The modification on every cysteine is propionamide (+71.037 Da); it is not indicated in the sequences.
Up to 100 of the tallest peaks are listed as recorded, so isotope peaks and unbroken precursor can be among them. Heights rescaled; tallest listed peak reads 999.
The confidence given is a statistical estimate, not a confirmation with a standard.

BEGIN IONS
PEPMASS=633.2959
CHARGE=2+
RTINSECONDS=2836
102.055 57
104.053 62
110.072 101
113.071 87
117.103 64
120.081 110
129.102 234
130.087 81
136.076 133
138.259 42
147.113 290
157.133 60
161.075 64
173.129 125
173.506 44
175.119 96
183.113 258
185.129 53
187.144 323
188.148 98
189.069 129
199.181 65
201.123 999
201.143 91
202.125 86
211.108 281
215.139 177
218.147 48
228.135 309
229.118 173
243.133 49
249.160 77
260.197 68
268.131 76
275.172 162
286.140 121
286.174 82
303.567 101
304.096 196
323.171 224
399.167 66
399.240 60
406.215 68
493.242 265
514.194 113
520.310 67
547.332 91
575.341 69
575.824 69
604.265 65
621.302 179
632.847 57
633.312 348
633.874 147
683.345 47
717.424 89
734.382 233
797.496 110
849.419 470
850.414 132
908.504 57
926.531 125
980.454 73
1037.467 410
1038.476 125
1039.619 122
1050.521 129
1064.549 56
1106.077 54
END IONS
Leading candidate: EVGMDLQSMGAK (99%)
Mods: none | Theoretical neutral mass: 1264.5792 Da | Intensity explained: 52% | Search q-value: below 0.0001 | Protein: Hydroxyacid-oxoacid transhydrogenase, mitochondrial (ADHFE1, A6QP15) | Protein positions: 62-73 | Species: Bos taurus
Peaks accounted for: 201.123 a2 | 849.419 y8 | 1037.467 y10 | 147.113 y1 | 211.108 b2-H2O | 493.242 y5 | 129.102 y1-H2O | 734.382 y7 | 304.096 int. GMD | 621.302 y6 | 229.118 b2 | 275.172 y3 | 189.069 int. GM | 1038.476 y10 iso1 | 286.140 b3 | 514.194 b5-H2O | 202.125 a2 iso1 | 130.087 y1-NH3 | 268.131 b3-H2O | 980.454 y9 | 406.215 y4 | 399.167 b4-H2O | 604.265 y6-NH3 | 161.075 int. GM-CO | 104.053 imm(M) | 102.055 a1 | 218.147 y2

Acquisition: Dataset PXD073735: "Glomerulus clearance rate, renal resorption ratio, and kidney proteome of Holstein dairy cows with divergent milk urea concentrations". The sample analysed here came from Bos taurus. The sample: strain: German Holstein; material: kidney cortex and medulla; medium: total mixed ration, 15% crude protein. Digestion was done with trypsin. Tandem mass spectra were obtained on Q Exactive HF.